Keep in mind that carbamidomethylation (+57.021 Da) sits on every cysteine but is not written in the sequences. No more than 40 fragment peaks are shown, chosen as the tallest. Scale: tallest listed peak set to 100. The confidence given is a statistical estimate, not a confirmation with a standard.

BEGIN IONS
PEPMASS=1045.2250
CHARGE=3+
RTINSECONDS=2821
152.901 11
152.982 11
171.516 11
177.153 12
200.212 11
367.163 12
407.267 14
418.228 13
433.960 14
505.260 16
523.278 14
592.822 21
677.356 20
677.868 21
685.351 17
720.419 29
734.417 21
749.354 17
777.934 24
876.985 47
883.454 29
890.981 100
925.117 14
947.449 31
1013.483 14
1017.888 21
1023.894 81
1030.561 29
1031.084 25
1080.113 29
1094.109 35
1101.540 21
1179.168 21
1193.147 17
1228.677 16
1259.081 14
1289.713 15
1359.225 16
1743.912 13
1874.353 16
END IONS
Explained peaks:
| m/z | ion |
|---|---|
| 407.267 | internal-PPLV |
| 418.228 | y4 |
| 505.260 | y5 |
| 592.822 | b10^2 |
| 677.356 | y13^2 |
| 677.868 | b12^2 |
| 685.351 | y7-64 |
| 734.417 | b13^2 |
| 749.354 | y7 |
| 777.934 | b14^2 |
| 883.454 | y9-64 |
| 890.981 | b16^2 |
| 947.449 | y9 |
| 1023.894 | prec-64^3 |
| 1094.109 | b20^2 |
| 1289.713 | y13-64 |
Best match: RRETEALLQSIGISPEPPLVPTPM[Oxidation]SPSSK
Confidence: 90%
Formula: C136H229N37O45S | Calculated monoisotopic mass: 3132.6489 Da | Error: +1.4 ppm | Cleavages seen: 9 of 28 | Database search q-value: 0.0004

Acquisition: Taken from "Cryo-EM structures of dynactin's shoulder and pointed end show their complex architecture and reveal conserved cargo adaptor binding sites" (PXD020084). Sample organism: Homo sapiens. Sample details: run type: fraction series; material: purified dynactin complex from brain; treatment: BS3 crosslinking; dose: 1.5 mM BS3; time: 2 hours crosslinking at 4 °C; extract: peptide size exclusion crosslink enrichment; fraction: SEC fraction 10. enzyme=trypsin. The mass spectrometer used for acquisition was Orbitrap Fusion Lumos.